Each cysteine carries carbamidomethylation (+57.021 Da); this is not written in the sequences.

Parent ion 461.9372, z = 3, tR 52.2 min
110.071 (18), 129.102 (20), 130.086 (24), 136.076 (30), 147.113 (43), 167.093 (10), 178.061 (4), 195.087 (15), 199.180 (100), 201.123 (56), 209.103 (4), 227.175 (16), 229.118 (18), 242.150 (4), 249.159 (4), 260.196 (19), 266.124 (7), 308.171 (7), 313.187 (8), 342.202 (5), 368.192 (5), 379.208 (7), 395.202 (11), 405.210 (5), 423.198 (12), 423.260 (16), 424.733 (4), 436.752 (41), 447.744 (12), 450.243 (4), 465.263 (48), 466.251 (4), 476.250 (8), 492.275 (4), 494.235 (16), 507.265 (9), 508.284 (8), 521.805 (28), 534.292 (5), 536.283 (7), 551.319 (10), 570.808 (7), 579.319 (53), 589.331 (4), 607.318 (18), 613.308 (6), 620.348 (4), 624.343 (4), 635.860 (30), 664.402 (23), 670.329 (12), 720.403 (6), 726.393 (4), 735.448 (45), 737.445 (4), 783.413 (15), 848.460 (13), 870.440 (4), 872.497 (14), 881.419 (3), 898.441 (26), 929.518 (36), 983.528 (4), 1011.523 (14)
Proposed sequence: LLDIGHALQYIK
Assignment confidence: near certain, 99%
Next best: none found
Modifications: none
Theoretical neutral mass: 1382.7922 Da
Mass error: -1.7 ppm
Peak identities:
110.071 18 immonium H
129.102 20 y1-H2O
130.086 24 y1-NH3
136.076 30 immonium Y
147.113 43 y1
167.093 10 GH-CO internal
178.061 4 ?
195.087 15 GH internal
199.180 100 a2
201.123 56 LD-CO internal
209.103 4 HA internal
227.175 16 b2
229.118 18 LD internal
242.150 4 LQ internal
249.159 4 ?
260.196 19 y2
266.124 7 GHA internal
308.171 7 IGH internal
313.187 8 ALQ internal
342.202 5 b3
368.192 5 ?
379.208 7 IGHA internal
395.202 11 ?
405.210 5 LQY internal
423.198 12 DIGH internal
423.260 16 y3
424.733 4 ?
436.752 41 y7++
447.744 12 ?
450.243 4 HALQ internal
465.263 48 y8++
466.251 4 ?
476.250 8 ALQY internal
492.275 4 ?
494.235 16 ?
507.265 9 ?
508.284 8 ?
521.805 28 y9++
534.292 5 y4-NH3
536.283 7 ?
551.319 10 y4
570.808 7 y10-NH3++
579.319 53 y10++
589.331 4 ?
607.318 18 ?
613.308 6 ?
620.348 4 ?
624.343 4 ?
635.860 30 y11++
664.402 23 y5
670.329 12 ?
720.403 6 b7
726.393 4 ?
735.448 45 ?
737.445 4 ?
783.413 15 ?
848.460 13 ?
870.440 4 ?
872.497 14 y7
881.419 3 ?
898.441 26 ?
929.518 36 y8
983.528 4 ?
1011.523 14 ?

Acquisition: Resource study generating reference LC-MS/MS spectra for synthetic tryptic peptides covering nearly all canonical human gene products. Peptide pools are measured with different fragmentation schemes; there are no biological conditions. Recorded for this sample: run type: standard. Fragmentation: HCD. No biological sample was used; the peptides were synthesised.